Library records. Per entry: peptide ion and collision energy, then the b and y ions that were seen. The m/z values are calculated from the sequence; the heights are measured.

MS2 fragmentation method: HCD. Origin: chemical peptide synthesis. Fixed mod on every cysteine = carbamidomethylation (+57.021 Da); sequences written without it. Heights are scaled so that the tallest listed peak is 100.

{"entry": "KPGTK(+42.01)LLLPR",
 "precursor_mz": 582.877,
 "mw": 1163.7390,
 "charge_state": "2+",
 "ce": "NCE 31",
 "masses": [518.829,1036.651,939.599,226.155,272.172,611.424,385.256,498.340,781.529,882.577,893.582,175.119,780.498,554.330,667.414],
 "heights": [100.00,66.02,40.99,14.00,14.00,11.00,9.00,9.00,8.00,8.00,8.00,4.00,4.00,1.00,1.00],
 "annotation": ["y9++","y9","y8","b2","y2","y5","y3","y4","y6","y7","b8","y1","b7","b5","b6"]}

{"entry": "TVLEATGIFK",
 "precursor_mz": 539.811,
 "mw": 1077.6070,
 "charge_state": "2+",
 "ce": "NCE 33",
 "masses": [878.498,201.123,636.372,765.414,294.181,565.334,147.113,464.287,314.207,407.265,443.250,977.567],
 "heights": [100.00,54.00,40.99,40.99,20.00,15.00,12.00,10.00,4.00,4.00,2.00,2.00],
 "annotation": ["y8","b2","y6","y7","y2","y5","y1","y4","b3","y3","b4","y9"]}

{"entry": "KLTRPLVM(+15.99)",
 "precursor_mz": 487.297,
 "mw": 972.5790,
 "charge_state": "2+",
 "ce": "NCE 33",
 "masses": [732.407,845.491,166.053,808.540,709.472,265.122,475.258,242.186,499.335,355.240,404.774,631.360],
 "heights": [100.00,80.23,46.90,24.68,17.28,12.34,11.11,8.64,8.64,7.41,7.41,7.41],
 "annotation": ["y6","y7","y1","b7","b6","y2","y4","b2","b4","b6++","b7++","y5"]}

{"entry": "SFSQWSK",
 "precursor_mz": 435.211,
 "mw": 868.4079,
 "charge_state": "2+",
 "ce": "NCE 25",
 "masses": [635.315,235.108,420.224,234.145,391.695,548.283,782.383,147.113,322.140],
 "heights": [100.00,21.00,12.00,6.00,5.00,5.00,5.00,3.00,1.00],
 "annotation": ["y5","b2","y3","y2","y6++","y4","y6","y1","b3"]}

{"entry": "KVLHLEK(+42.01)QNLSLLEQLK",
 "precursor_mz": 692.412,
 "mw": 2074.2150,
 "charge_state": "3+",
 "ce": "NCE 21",
 "masses": [623.369,830.498,566.827,666.885,630.382,509.806,743.466,723.427,943.582,779.969,867.991,517.298,1057.625,678.398,965.062,445.777,844.491,147.113,478.314,742.920,799.462,890.546,924.533,908.520,341.255,591.398,593.346,974.067,1018.604,388.255,1185.684],
 "heights": [100.00,77.98,37.99,28.00,24.00,21.00,18.99,18.01,16.00,14.00,14.00,13.00,12.00,10.00,10.00,7.00,7.00,6.00,6.00,6.00,6.00,6.00,6.00,5.00,3.00,3.00,3.00,3.00,3.00,2.00,2.00],
 "annotation": ["b10++","y7","b9++","b11++","y5","b8++","y6","b12++","y8","b13++","y14++","y4","y9","y11++","b16++","b7++","b14++","y1","b4","y12++","y13++","b7","y15++","b15++","b3","b5","y10++","y16++","b8","y3","y10"]}

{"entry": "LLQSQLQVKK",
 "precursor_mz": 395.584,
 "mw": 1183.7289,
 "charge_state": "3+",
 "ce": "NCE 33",
 "masses": [147.113,275.208,830.509,615.419,374.276,502.335,227.175,415.758,743.477,355.234,570.325,958.568],
 "heights": [100.00,68.99,60.01,52.00,37.99,31.01,21.00,14.00,13.00,8.00,4.00,4.00],
 "annotation": ["y1","y2","y7","y5","y3","y4","b2","y7++","y6","b3","b5","y8"]}

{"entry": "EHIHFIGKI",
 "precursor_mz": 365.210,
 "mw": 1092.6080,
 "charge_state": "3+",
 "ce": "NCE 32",
 "masses": [132.102,317.218,267.109,380.193,260.197,517.252,430.302,357.719,714.430,482.790,577.371,664.320,259.130,481.764],
 "heights": [100.00,87.70,70.17,57.91,42.11,38.60,24.56,17.54,14.04,12.28,12.28,12.28,10.53,10.53],
 "annotation": ["y1","y3","b2","b3","y2","b4","y4","y6++","y6","y8++","y5","b5","b4++","b8++"]}

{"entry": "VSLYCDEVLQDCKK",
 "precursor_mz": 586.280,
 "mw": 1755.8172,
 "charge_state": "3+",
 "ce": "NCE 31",
 "masses": [729.324,647.792,829.382,791.408,785.866,678.324,187.108,1134.546,550.265,435.238,890.476,1294.577,1019.519,147.113,567.777,867.355,510.263,1457.640,275.208,396.208,300.192,445.742,738.313],
 "heights": [100.00,68.99,64.99,47.00,42.99,30.00,28.00,26.00,23.00,18.99,18.99,18.99,15.00,10.00,8.00,6.00,5.00,5.00,4.00,4.00,3.00,2.00,2.00],
 "annotation": ["y11++","y10++","y13++","y6","y12++","y5","b2","y9","y4","y3","y7","y10","y8","y1","y9++","b7","y8++","y11","y2","y6++","b3","y7++","b6"]}

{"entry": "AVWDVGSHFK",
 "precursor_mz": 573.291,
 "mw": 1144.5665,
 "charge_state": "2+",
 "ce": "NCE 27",
 "masses": [488.238,975.468,789.389,575.294,674.362,171.113,472.219,537.772,294.181,357.192,518.272,147.113,431.240,571.287,852.400,999.468],
 "heights": [100.00,100.00,58.01,42.99,36.01,28.00,15.00,11.00,8.00,6.00,6.00,5.00,4.00,4.00,3.00,2.00],
 "annotation": ["y8++","y8","y7","y5","y6","b2","b4","y9++","y2","b3","y4","y1","y3","b5","b8","b9"]}

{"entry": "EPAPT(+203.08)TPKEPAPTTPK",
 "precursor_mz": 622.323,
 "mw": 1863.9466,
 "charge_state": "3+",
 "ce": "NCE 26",
 "masses": [784.414,244.166,711.404,543.314,819.933,533.301,356.205,1065.594,583.824,272.160,840.446,345.213,1166.642,227.103,735.888,614.351,298.140,868.459],
 "heights": [100.00,75.98,74.02,64.99,50.00,47.00,39.99,37.99,21.00,17.00,13.00,10.00,10.00,9.00,9.00,5.00,4.00,3.00],
 "annotation": ["y13++","y2","y7","y5","y14++","y10++","y7++","y10","y11++","y5++","y8","y3","y11","b2","y12++","y6","b3","y15++"]}

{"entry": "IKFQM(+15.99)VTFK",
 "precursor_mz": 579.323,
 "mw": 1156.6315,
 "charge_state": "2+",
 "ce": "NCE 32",
 "masses": [916.460,522.781,242.186,147.113,395.229,294.181,769.391,641.333,389.255,494.297,1044.555,458.733,864.465,432.736,664.349,763.417,1011.533,517.313],
 "heights": [100.00,91.02,30.00,23.00,22.00,21.00,18.99,14.00,13.00,9.00,7.00,4.00,3.00,2.00,2.00,2.00,2.00,1.00],
 "annotation": ["y7","y8++","b2","y1","y3","y2","y6","y5","b3","y4","y8","y7++","b7","b7++","b5","b6","b8","b4"]}